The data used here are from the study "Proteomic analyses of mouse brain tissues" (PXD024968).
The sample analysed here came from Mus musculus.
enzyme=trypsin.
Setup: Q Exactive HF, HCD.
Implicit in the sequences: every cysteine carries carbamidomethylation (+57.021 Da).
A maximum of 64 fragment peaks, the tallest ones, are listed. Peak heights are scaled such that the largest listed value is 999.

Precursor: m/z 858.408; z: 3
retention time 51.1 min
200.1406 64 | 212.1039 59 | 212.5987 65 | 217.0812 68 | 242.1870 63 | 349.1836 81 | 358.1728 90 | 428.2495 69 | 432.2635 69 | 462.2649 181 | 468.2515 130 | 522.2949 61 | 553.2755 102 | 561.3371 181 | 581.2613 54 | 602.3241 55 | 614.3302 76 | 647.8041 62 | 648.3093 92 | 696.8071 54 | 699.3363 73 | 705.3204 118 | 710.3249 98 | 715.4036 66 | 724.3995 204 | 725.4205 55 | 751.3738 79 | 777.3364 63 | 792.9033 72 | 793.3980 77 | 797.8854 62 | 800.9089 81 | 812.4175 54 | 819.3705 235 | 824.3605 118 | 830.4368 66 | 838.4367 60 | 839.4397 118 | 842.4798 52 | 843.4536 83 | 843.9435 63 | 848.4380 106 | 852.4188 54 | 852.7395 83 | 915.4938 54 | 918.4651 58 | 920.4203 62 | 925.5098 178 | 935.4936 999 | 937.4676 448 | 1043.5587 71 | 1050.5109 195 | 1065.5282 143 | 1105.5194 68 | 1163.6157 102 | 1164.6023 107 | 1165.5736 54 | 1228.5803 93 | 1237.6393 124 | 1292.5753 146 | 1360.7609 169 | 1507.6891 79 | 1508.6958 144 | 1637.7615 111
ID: TDLNHENLKGGDDLDPNYVLSSR via the M+1 peak
Confidence in the match: 0.90
Mods: none; Theoretical neutral mass: 2571.2201 Da; Explained intensity: 57%; Source protein: Creatine kinase M-type (Ckm, P07310); Order taken from the database: T1-D2, L3-H5, E6-N7, L8-K9, G10-D12, S21-R23
Interpreted peaks:
935.4936  y8
819.3705  b15²⁺
724.3995  y6
1050.5109  y9
561.3371  y5
462.2649  y4
1508.6958  y14 13C
1065.5282  b9
468.2515  y8²⁺
824.3605  b7
839.4397  y7 13C
705.3204  b13²⁺
1637.7615  b15
553.2755  b10-NH3²⁺
1163.6157  y10
648.3093  b12²⁺ 13C
358.1728  int. KGGD
349.1836  y3
1507.6891  y14
1105.5194  b10-NH3
217.0812  b2
242.1870  int. LK
647.8041  b12²⁺
920.4203  b8-NH3
838.4367  y7
212.1039  int. PN
918.4651  y8-NH3
852.4188  prec-NH3³⁺
581.2613  b5
696.8071  b13-NH3²⁺